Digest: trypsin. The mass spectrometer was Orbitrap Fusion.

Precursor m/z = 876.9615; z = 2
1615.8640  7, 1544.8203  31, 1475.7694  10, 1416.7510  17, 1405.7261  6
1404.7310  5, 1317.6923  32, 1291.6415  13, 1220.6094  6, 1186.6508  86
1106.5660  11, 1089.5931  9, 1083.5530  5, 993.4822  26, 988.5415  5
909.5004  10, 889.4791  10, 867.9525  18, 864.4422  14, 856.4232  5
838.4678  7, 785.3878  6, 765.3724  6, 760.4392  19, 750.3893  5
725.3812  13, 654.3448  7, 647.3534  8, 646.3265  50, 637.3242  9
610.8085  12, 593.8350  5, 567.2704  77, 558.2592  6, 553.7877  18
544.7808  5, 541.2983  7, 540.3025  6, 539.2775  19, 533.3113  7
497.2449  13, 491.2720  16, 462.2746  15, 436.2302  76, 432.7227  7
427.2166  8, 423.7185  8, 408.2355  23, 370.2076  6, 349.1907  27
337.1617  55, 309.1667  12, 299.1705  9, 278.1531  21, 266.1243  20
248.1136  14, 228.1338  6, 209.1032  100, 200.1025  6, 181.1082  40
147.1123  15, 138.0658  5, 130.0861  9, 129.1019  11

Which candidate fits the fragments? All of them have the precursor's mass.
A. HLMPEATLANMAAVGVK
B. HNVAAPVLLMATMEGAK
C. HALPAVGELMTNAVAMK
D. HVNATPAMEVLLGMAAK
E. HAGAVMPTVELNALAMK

Select E (HAGAVMPTVELNALAMK).

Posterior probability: 99%
Peak labels: y1 147.1123; y2 278.1531; y3 349.1907; y4 462.2746; y5 533.3113; y6 647.3534; y7 760.4392; y8 889.4791; y9 988.5415; y10 1089.5931; y11 1186.6508; y12 1317.6923; y13 1416.7510; y15 1544.8203; y16 1615.8640; b2 209.1032; b3 266.1243; b4 337.1617; b5 436.2302; b6 567.2704; b8 765.3724; b9 864.4422; b9++ 432.7227; b10 993.4822; b10++ 497.2449; b11 1106.5660; b11++ 553.7877; b12 1220.6094; b12++ 610.8085; b13 1291.6415; b13++ 646.3265; b14 1404.7310; b15 1475.7694; y1-H2O 129.1019; y1-NH3 130.0861; b3-H2O 248.1136; b9-H2O++ 423.7185; b11-H2O++ 544.7808; b13-H2O++ 637.3242; a2 181.1082; a4 309.1667; a5 408.2355; a6 539.2775; precursor-H2O++ 867.9525; internal AGA 200.1025; internal LN 228.1338; internal LNA 299.1705; internal NALA 370.2076; internal PTVE 427.2166; internal PTVEL 540.3025; internal PTVELN 654.3448; b14 13C 1405.7261